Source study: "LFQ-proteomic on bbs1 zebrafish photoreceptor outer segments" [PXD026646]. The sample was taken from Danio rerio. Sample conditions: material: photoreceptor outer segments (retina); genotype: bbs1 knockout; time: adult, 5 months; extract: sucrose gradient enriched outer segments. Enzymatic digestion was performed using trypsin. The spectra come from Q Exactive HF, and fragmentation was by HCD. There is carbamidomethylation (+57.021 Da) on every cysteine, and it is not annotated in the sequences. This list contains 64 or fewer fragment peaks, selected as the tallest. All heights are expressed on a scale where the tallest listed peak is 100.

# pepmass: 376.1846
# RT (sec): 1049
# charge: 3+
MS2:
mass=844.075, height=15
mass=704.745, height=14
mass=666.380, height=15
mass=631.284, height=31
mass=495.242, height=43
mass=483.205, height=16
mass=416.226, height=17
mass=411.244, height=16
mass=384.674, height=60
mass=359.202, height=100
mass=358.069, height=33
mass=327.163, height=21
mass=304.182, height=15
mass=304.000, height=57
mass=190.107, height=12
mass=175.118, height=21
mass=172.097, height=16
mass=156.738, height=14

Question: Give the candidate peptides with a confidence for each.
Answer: HFRPDDPSR, 99%

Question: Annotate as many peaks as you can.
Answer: y1 (175.118); b5^2 (327.163); y3 (359.202); b6^2 (384.674); y8^2 (495.242)